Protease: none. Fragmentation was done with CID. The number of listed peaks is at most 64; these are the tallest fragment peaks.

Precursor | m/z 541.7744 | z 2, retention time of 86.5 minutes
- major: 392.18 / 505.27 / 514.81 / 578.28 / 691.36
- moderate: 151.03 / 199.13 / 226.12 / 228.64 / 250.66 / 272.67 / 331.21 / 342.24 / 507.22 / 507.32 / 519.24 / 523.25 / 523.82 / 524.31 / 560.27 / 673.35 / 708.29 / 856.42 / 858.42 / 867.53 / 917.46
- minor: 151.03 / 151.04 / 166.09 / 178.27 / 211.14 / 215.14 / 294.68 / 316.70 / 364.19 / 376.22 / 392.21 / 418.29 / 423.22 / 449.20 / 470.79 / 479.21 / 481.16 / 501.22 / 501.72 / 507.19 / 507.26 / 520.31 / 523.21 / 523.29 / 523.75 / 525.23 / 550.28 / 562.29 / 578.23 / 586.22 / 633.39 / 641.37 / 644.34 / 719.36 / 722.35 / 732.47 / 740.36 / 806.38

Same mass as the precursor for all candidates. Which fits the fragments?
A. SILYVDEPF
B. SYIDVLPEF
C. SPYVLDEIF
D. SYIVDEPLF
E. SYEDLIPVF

B
Tally of matched b and y ions: 4 for A, 9 for B, 2 for C, 7 for D and 2 for E.

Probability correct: 99%
Fragment assignments:
ion	m/z
y4	505.27
b5	578.28
y3	392.18
b6	691.36
b5-18	560.27
b6-18	673.35
b8	917.46
y6	719.36
b4	479.21
a5	550.28
b3	364.19
y1	166.09
internal LP	211.14